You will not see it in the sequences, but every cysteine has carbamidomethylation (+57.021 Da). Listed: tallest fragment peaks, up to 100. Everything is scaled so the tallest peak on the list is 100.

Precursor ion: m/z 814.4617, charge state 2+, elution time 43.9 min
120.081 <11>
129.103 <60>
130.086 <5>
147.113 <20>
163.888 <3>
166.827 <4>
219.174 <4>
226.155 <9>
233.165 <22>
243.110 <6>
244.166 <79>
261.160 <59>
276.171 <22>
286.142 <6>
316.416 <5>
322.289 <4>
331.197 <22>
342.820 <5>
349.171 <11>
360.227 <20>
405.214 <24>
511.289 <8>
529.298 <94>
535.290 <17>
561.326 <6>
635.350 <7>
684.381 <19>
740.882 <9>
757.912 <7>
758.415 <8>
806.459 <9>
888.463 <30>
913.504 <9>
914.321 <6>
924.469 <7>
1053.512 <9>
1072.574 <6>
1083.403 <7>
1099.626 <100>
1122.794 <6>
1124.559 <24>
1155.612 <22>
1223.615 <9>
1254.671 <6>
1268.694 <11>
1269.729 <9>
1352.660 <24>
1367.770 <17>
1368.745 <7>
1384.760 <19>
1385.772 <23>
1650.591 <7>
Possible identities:
1. IFVLNQLRDPTSPK, 99%
Chemical formula: C74H122N20O21
Intensity explained: 70%
Bond coverage: 9 of 13
Protein match: eIF-2-alpha kinase GCN2 (EIF2AK4, Q9P2K8)
Location: 948-961
Peak annotations: {"120.081": "immonium F", "129.103": "y1-H2O", "130.086": "y1-NH3", "147.113": "y1", "226.155": "y2-H2O", "233.165": "a2", "243.110": "internal NQ", "244.166": "y2", "261.160": "b2", "286.142": "internal PTS", "331.197": "y3", "360.227": "b3", "511.289": "y5-H2O", "529.298": "y5", "684.381": "y12(2+)", "757.912": "y13(2+)", "758.415": "y13(2+) isotope", "913.504": "y8", "1099.626": "b9", "1155.612": "y10", "1268.694": "y11", "1367.770": "y12", "1384.760": "b12", "1385.772": "b12 isotope"}

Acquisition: Sample organism: Homo sapiens. Proteins were proteolysed with trypsin. The fragmentation method was HCD.